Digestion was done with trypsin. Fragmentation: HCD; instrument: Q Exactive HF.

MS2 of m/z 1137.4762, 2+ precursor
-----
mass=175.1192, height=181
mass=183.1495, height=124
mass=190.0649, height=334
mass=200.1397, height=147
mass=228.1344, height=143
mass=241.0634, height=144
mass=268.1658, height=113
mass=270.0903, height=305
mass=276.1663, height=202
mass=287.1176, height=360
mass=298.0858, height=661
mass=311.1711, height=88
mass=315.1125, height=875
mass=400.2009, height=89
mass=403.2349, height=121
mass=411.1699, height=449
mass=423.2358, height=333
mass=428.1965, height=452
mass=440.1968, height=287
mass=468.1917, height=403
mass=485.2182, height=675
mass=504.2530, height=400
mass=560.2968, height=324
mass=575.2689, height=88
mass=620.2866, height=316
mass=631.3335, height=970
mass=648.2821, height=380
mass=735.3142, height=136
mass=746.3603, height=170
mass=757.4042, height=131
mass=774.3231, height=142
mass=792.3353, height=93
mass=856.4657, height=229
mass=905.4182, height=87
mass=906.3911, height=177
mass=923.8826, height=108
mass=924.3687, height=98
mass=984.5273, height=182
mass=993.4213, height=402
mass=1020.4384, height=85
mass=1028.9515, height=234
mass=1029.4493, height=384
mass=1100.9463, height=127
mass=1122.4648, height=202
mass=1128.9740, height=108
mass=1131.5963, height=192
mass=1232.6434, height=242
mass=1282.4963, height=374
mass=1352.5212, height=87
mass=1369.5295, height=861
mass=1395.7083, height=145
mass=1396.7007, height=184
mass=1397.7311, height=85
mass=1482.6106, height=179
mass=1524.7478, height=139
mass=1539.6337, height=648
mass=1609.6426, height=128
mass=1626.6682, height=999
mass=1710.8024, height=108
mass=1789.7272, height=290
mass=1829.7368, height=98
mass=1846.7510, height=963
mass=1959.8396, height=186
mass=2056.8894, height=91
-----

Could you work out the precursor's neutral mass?
The value is 2272.938 Da, the product of (m/z − 1.00728) and 2.

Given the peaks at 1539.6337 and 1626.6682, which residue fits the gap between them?
The gap is 87.0345, which matches serine (S), residue mass 87.0320.

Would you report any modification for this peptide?
Yes. What should be reported: carbamidomethylation on the N-terminus, carbamidomethylation on C1, carbamidomethylation on C10 and carbamidomethylation on C13.

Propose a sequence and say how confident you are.
1. [+57.0215]-C[+57.0215]PIGYSGLSC[+57.0215]ESC[+57.0215]DAHFTR, 0.90

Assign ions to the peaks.
175.1192 = y1 +R; 276.1663 = y2 +T; 423.2358 = y3 +F; 560.2968 = y4 +H; 631.3335 = y5 +A; 746.3603 = y6 +D; 906.3911 = y7 +C[+57.0215]; 993.4213 = y8 +S; 1122.4648 = y9 +E; 1282.4963 = y10 +C[+57.0215]; 1369.5295 = y11 +S; 1482.6106 = y12 +L; 1539.6337 = y13 +G; 1626.6682 = y14 +S; 1789.7272 = y15 +Y; 1846.7510 = y16 +G; 923.8826 = y16++; 1959.8396 = y17 +I; 2056.8894 = y18 +P; 1028.9515 = y18++; 315.1125 = b2 +[+57.0215]-C[+57.0215]P; 428.1965 = b3 +I; 485.2182 = b4 +G; 648.2821 = b5 +Y; 735.3142 = b6 +S; 792.3353 = b7 +G; 905.4182 = b8 +L; 1609.6426 = y14-NH3; 1829.7368 = y16-NH3; 1020.4384 = y18-NH3++; 774.3231 = b7-H2O; 190.0649 = a1; 287.1176 = a2; 400.2009 = a3; 620.2866 = a5; 268.1658 = internal-PIG; 1029.4493 = y18++ M+1

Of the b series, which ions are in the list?
b2, b3, b4, b5, b6, b7 and b8.